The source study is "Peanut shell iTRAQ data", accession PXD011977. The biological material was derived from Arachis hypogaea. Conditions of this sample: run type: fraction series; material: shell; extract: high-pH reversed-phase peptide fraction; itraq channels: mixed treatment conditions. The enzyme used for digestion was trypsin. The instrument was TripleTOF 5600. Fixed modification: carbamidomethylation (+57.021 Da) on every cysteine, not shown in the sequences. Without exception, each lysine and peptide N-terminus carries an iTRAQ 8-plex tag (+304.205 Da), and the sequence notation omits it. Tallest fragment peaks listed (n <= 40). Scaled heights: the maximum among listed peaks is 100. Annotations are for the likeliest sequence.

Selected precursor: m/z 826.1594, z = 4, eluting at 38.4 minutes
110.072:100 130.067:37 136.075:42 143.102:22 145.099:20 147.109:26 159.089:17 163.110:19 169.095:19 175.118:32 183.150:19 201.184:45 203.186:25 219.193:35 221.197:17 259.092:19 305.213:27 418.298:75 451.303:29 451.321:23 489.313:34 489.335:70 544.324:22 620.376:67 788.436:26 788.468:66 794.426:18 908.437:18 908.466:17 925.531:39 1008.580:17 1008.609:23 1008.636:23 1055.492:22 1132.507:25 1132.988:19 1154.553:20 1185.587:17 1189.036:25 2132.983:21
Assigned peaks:
mz,ion
175.12,y1
544.32,y5
794.43,y7
908.47,y8
2132.98,y18
1132.51,y19^2+
1189.04,y20^2+
418.30,b1
489.34,b2
620.38,b3
788.47,b5
925.53,b6
110.07,H immonium
136.08,Y immonium
305.21,whole tag
Peptide call: IAMPAHLMYDGRDDNLFENYSAVAQR 0.90
Modifications: only the fixed ones; Formula: C137[13C]7H221N40[15N]O44S2; Monoisotopic mass: 3300.5963 Da; Error: +3.7 ppm; Matched intensity: 52%; Order taken from the database: P4-A5, Y9-E18, Y20-S21, A22-Q25